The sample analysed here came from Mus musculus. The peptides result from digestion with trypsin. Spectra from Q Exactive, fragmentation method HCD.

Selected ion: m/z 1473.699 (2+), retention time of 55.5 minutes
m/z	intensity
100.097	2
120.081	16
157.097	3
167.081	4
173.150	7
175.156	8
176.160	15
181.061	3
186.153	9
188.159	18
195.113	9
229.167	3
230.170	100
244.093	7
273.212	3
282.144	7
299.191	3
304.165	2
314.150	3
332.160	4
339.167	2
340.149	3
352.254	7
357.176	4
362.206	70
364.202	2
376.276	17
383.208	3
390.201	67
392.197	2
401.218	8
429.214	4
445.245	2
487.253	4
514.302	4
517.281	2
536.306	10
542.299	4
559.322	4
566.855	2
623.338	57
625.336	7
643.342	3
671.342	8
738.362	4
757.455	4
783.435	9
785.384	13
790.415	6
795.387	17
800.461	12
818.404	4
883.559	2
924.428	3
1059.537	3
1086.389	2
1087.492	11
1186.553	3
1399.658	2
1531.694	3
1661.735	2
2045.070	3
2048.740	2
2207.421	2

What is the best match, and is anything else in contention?
[+229.1629]-C[+57.0215]PPSFLQDIESQEVYEGDSC[+57.0215]K[+229.1629]
Conf.: 0.99
Lower-ranked matches: none close

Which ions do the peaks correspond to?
[(230.17, "intact tag"), (362.21, "a1"), (390.20, "b1"), (623.34, "y3"), (376.28, "y1"), (795.39, "y5"), (120.08, "F immonium"), (1087.49, "y7"), (536.31, "y2"), (195.11, "int. PP"), (671.34, "b4"), (282.14, "int. PPS"), (244.09, "int. QD"), (790.42, "a5"), (818.40, "b5"), (542.30, "int. PPSFL"), (487.25, "b2"), (357.18, "int. LQD"), (332.16, "int. PSF"), (738.36, "y4"), (429.21, "int. PPSF"), (924.43, "y6"), (643.34, "a4"), (1186.55, "y8"), (314.15, "int. PSF-18"), (445.25, "int. PSFL")]

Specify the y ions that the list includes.
y1, y2, y3, y4, y5, y6, y7 and y8.

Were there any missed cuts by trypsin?
Missed sites: 0.

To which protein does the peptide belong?
Isoform 3 of Titin (Ttn, A2ASS6-3), residues 3901 to 3921.

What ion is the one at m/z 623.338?
The ion y3 accounts for m/z 623.338: the last 3 residues (SCK), charge 1+.